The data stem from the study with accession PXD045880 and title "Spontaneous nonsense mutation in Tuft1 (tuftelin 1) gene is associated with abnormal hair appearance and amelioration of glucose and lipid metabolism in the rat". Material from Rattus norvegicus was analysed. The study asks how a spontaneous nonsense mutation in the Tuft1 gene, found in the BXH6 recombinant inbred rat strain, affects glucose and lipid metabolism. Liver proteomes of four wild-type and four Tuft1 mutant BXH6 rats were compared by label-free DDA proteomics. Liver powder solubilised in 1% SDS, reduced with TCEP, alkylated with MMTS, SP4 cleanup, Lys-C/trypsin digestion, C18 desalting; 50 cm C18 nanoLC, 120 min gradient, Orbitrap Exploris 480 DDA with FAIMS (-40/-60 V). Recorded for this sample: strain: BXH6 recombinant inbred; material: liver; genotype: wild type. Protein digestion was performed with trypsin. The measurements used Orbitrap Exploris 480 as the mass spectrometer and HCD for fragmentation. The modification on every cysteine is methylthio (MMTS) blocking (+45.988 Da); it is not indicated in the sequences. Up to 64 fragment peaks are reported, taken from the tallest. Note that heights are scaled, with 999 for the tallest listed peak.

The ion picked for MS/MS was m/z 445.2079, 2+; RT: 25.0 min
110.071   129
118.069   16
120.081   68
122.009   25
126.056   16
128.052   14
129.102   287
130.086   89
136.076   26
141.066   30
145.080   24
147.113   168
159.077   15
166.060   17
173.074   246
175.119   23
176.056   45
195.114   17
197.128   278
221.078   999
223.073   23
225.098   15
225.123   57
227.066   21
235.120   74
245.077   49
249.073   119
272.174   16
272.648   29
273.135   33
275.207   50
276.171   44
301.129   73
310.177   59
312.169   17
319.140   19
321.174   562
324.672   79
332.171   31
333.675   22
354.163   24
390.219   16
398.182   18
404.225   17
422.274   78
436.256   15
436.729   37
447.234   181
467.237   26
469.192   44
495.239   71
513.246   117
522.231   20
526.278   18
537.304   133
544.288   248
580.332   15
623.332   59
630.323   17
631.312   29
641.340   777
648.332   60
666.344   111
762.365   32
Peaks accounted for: 147.113 (y1 +K), 310.177 (y2 +Y), 447.234 (y3 +H), 544.288 (y4 +P), 272.648 (y4²⁺), 641.340 (y5 +P), 321.174 (y5²⁺), 249.073 (b2 +CV), 129.102 (y1-H2O), 130.086 (y1-NH3), 526.278 (y4-H2O), 122.009 (a1), 221.078 (a2), 195.114 (int. PP), 197.128 (int. VP), 235.120 (int. PH), 273.135 (int. HY-CO), 301.129 (int. HY), 332.171 (int. PPH), 398.182 (int. PHY), 110.071 (immonium H), 136.076 (immonium Y)
Proposed sequence: CVPPHYK, 99%
Chemical formula: C40H60N10O9S2 | Theoretical neutral mass: 888.3986 Da | Error: +3.0 ppm | Intensity explained: 70% | Cleavages seen: 5 of 6 | From protein: Mitochondrial import inner membrane translocase subunit Tim10 (Timm10, P62074) | Location: 33-39 | Measured neutral mass: 888.401 Da